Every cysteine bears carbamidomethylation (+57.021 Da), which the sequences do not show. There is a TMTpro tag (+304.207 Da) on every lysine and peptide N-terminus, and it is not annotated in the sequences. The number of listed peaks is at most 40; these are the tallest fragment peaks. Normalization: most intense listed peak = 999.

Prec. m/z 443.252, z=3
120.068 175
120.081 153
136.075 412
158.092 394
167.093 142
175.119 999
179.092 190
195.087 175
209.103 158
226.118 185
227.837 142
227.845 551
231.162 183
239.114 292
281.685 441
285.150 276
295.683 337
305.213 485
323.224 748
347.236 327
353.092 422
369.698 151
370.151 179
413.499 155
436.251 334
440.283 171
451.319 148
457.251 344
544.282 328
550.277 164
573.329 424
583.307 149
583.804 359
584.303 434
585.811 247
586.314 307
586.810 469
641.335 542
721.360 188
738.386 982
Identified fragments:
175.119,y1
457.251,y4
544.282,y5
641.335,y6
738.386,y7
369.698,y7++
231.162,b1++
295.683,b2++
436.251,b5++
158.092,y1-NH3
721.360,y7-NH3
573.329,b2-NH3
305.213,whole tag
Best match: REPPSPQGR
Reliability: 0.99
PTMs: only the fixed ones; Elemental formula: C50[13C]7H95N17[15N]2O17; Calculated monoisotopic mass: 1326.7329 Da; Intensity explained: 43%; Cleavages seen: 6 of 8; Precursor neutral mass: 1326.734 Da

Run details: Organism: Homo sapiens. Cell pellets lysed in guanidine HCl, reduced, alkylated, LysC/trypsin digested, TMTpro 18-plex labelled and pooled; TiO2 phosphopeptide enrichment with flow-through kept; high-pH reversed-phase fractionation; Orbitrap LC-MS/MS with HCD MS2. The sample: method: TMTpro 18-plex, Orbitrap HCD MS2. Protease: trypsin. Tandem mass spectra were obtained by HCD.